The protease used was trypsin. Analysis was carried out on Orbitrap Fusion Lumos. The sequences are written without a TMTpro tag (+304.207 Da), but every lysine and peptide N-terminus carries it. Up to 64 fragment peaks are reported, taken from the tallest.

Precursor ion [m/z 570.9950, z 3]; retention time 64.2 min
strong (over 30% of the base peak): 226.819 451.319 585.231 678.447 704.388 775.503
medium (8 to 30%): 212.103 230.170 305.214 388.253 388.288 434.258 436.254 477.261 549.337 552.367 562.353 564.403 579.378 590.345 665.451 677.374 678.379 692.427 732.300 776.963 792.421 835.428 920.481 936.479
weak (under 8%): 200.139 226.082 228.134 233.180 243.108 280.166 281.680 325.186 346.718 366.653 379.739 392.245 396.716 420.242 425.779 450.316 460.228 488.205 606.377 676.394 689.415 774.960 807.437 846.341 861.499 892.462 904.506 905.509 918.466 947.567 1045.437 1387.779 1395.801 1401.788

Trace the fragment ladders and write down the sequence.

Given a precursor m/z of 570.9950 and a charge of 3+, the neutral mass equals 1709.963 Da.

Here is the y series, read from the C-terminus and starting from water plus a proton (19.018):
y1 451.319: +432.301 = K(+304.21)
y2 564.403: +113.084 = L/I
y3 678.447: +114.044 = N
y4 775.503: +97.056 = P
Last y ion to whole peptide (MH+): 935.47 = a stretch that the mass alone does not identify

Start at 1.007 (a proton) and follow the b series from the N-terminus:
b1 420.242: +419.235 = D with the terminal +304.21
b2 477.261: +57.019 = G
b3 590.345: +113.084 = L/I
b4 704.388: +114.043 = N
b5 835.428: +131.040 = M
b6 936.479: +101.051 = T

Matched to DGLNMTPNIK, 1709.963 Da calc. These steps cannot tell L from I.

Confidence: secure
Ion assignments:
- int LN-CO, 200.139
- int PN, 212.103
- int LN, 228.134
- intact tag, 305.214
- int PNI, 325.186
- y4-NH3++, 379.739
- y4++, 388.253
- a1, 392.245
- b1, 420.242
- y1, 451.319
- b2, 477.261
- a3, 562.353
- y2, 564.403
- b3, 590.345
- a4, 676.394
- y3, 678.447
- b4, 704.388
- y4, 775.503
- a5, 807.437
- b5, 835.428
- b6-H2O, 918.466
- b6, 936.479